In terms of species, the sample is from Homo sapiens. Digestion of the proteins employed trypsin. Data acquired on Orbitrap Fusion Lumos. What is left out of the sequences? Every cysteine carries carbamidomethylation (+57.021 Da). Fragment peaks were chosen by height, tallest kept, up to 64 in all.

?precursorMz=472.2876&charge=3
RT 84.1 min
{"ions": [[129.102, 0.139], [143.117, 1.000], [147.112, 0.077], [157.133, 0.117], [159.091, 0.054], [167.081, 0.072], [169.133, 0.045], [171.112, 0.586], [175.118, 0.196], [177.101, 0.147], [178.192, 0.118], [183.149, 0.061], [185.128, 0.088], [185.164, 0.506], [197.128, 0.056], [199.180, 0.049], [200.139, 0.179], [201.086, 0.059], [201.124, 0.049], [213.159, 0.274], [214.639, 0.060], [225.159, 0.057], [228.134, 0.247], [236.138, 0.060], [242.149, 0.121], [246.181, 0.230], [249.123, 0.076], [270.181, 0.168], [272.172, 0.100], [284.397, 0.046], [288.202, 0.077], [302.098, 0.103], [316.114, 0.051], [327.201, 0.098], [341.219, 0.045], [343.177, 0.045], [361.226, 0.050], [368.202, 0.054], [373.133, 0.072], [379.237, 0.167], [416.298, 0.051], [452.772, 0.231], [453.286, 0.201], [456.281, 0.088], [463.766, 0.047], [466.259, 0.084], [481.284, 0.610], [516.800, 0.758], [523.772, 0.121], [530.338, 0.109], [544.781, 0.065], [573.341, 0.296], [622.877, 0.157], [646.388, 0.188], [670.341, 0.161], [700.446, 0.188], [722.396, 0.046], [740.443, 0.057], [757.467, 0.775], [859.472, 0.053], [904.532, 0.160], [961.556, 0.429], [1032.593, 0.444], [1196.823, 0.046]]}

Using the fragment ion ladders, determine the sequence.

Since the precursor at m/z 472.2876 has charge 3+, its neutral mass is 1413.841 Da.

For the y series, read from the C-terminus and start from water plus a proton (19.018):
y1 175.118: +156.100 = R
y2 288.202: +113.084 = L/I
y3 416.298: +128.096 = K
y4 530.338: +114.040 = N
y6 700.446: +170.108 = a gap that fits A + V, or G + L/I (order open)
y7 757.467: +57.021 = G
y8 904.532: +147.065 = F
y9 961.556: +57.024 = G
y10 1032.593: +71.037 = A
Difference between MH+ and the last y ion: 382.26 = a gap, left open

We read the b series from the N-terminus, starting from a proton (1.007):
b2 171.112: +170.105 = a gap that fits A + V, or G + L/I (order open)
b3 270.181: +99.069 = V

Joining the ladders at b 270.181 and y 1032.593: 113.08 = L/I

What the steps support is {170.105}VLAGFG{170.108}NKLR; they leave the rest open. Mass does not tell L from I, so L stands for either.

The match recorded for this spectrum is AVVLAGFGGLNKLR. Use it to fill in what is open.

AV accounts for the 170.105 gap (calc. 170.106).
GL accounts for the 170.108 gap (calc. 170.106).
The whole peptide comes to 1413.846 Da, against 1413.841 measured.

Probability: 99%
Interpreted peaks: [(143.117, "a2"), (157.133, "int LA-28"), (171.112, "b2"), (175.118, "y1"), (185.128, "int LA"), (185.164, "int VL-28"), (200.139, "y3-17^2+"), (213.159, "int VL"), (228.134, "int LN"), (242.149, "int LAG"), (270.181, "b3"), (288.202, "y2"), (341.219, "int VLAG"), (379.237, "y7^2+"), (416.298, "y3"), (452.772, "y8^2+"), (481.284, "y9^2+"), (516.800, "y10^2+"), (530.338, "y4"), (573.341, "y11^2+"), (622.877, "y12^2+"), (700.446, "y6"), (740.443, "y7-17"), (757.467, "y7"), (904.532, "y8"), (961.556, "y9"), (1032.593, "y10")]